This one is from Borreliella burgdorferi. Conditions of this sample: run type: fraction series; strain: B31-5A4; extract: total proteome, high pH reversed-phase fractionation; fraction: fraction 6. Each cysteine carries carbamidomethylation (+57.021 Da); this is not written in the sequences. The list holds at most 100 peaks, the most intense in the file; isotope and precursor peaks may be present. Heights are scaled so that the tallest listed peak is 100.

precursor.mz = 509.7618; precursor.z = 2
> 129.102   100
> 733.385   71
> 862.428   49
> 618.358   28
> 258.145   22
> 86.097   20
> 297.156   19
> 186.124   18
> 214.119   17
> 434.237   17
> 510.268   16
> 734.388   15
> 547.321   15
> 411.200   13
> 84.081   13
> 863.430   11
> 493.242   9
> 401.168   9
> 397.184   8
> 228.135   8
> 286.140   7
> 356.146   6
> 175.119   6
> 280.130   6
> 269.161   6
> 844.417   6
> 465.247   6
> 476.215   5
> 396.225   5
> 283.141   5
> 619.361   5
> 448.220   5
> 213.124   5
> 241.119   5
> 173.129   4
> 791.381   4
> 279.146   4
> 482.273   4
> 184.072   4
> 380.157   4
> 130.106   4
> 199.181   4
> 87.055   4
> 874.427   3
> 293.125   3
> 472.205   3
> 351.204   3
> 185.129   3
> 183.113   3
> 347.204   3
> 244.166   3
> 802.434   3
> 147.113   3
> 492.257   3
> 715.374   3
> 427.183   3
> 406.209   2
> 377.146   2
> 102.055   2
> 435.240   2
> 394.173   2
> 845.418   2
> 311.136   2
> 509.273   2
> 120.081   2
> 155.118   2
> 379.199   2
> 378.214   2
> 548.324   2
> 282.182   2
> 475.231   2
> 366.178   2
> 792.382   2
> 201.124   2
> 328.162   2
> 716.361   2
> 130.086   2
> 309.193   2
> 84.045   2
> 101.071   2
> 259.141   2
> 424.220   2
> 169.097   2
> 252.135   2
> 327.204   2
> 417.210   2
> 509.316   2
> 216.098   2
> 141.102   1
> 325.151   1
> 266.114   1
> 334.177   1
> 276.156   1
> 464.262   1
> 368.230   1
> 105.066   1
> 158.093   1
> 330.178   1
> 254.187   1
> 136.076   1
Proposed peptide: not identified
Observed mass: 1017.509 Da